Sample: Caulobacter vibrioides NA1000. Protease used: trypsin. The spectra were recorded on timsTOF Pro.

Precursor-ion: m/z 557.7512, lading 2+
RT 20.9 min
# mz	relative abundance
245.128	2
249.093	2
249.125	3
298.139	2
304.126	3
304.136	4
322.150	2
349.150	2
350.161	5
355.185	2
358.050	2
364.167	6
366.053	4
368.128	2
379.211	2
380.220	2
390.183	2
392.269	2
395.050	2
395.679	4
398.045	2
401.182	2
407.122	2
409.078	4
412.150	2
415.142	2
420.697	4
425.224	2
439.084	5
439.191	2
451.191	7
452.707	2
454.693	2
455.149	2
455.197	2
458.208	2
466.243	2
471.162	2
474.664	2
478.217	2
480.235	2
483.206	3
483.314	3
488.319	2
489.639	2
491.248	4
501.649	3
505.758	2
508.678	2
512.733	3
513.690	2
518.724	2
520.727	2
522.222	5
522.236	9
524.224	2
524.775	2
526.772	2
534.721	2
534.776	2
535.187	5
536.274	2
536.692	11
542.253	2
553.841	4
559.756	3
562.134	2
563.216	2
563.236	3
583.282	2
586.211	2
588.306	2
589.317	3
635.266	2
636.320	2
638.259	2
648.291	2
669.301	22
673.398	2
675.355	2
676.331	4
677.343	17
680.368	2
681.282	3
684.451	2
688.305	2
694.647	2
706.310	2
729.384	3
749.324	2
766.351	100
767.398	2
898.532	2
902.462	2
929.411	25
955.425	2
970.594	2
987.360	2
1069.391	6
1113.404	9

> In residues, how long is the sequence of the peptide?
The peptide has 10 residues.

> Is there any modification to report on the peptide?
Yes, the peptide carries carbamidomethylation on C8.

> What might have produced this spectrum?
- ANYPFASC[+57.0215]GK [99%]

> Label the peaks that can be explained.
245.128 = internal PF; 349.150 = b3; 364.167 = y3; 451.191 = y4; 522.236 = y5; 669.301 = y6; 749.324 = y7-17; 766.351 = y7; 929.411 = y8